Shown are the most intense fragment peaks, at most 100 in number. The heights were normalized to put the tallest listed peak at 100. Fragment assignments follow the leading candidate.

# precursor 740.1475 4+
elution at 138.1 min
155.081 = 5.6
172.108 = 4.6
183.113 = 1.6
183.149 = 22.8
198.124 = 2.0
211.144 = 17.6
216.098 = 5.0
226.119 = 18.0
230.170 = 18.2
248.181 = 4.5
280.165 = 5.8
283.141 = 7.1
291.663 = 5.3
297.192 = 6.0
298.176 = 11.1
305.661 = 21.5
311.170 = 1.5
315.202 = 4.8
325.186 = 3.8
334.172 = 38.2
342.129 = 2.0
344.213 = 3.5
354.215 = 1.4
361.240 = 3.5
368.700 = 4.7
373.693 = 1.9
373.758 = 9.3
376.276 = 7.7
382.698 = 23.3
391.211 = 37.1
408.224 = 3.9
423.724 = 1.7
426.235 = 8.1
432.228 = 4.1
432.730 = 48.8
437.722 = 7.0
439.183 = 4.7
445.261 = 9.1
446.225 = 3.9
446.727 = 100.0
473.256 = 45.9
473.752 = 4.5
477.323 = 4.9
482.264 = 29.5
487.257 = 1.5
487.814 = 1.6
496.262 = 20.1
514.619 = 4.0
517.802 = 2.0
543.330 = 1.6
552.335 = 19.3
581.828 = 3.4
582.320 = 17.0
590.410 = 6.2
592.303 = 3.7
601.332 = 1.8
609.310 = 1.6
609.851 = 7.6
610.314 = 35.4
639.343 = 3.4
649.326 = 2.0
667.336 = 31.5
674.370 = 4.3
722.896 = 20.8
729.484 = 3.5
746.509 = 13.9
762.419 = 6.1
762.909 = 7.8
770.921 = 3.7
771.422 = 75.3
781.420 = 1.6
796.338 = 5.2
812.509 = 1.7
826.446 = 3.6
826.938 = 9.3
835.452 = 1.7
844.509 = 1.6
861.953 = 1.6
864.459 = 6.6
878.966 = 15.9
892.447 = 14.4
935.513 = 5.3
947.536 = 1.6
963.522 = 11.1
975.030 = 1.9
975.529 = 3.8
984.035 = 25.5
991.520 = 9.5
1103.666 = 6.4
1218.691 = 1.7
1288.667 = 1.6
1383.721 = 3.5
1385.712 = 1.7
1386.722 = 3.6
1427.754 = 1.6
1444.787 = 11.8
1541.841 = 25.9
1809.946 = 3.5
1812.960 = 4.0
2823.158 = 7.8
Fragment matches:
376.276 → y1 +K(+229.16)
477.323 → y2 +T
590.410 → y3 +L
746.509 → y4 +R
373.758 → y4^2
487.814 → y6^2 +LD
1103.666 → y7 +E
552.335 → y7^2
1218.691 → y8 +D
609.851 → y8^2
674.370 → y9^2 +E
1444.787 → y10 +P
722.896 → y10^2
482.264 → y10^3
1541.841 → y11 +P
771.422 → y11^2
514.619 → y11^3
835.452 → y12^2 +Q
878.966 → y13^2 +S
935.513 → y14^2 +L
984.035 → y15^2 +P
344.213 → b2 +(+229.16)-GG
473.256 → b3 +E
610.314 → b4 +H
305.661 → b4^2
667.336 → b5 +G
334.172 → b5^2
382.698 → b6^2 +P
892.447 → b7 +Q
446.727 → b7^2
991.520 → b8 +V
496.262 → b8^2
601.332 → b10^2 +PL
729.484 → y4-NH3
844.509 → y5-NH3
543.330 → y7-H2O^2
1427.754 → y10-NH3
762.419 → y11-H2O^2
762.909 → y11-NH3^2
826.446 → y12-H2O^2
826.938 → y12-NH3^2
975.030 → y15-H2O^2
975.529 → y15-NH3^2
592.303 → b4-H2O
649.326 → b5-H2O
373.693 → b6-H2O^2
437.722 → b7-H2O^2
487.257 → b8-H2O^2
445.261 → a3
582.320 → a4
639.343 → a5
963.522 → a8
155.081 → int. GP
183.149 → int. PL-CO
198.124 → int. PQ-CO
211.144 → int. PL
216.098 → int. SQ
226.119 → int. PQ
280.165 → int. PLS-H2O
283.141 → int. GPQ
298.176 → int. PLS
325.186 → int. PQV
342.129 → int. PED
426.235 → int. PLSQ
439.183 → int. PPED
230.170 → cleaved tag
Assignment: (+229.16)-GGEHGPQVPLSQPPEDELDRLTK(+229.16) (99%)
Mods: a TMT 6/10/11-plex tag on the N-terminus and a TMT 6/10/11-plex tag on K23
Molecular formula: C123[13C]8H211N33[15N]2O42
Theoretical neutral mass: 2956.5660 Da
Backbone bonds with an ion: 20 of 22
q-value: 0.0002
Source protein: Thyroid receptor-interacting protein 6 (TRIP6, Q15654)
Location: 239-261
Taxon: Homo sapiens

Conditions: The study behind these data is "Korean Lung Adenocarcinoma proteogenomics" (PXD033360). This sample is of Homo sapiens origin. Sample conditions: material: lung tissue; clinical group: never-smoker lung adenocarcinoma without EGFR or ALK alteration; extract: tryptic peptides, high-pH reversed-phase fraction, global proteome; fraction: 21. For digestion, trypsin was used. Measured on Q Exactive (HCD).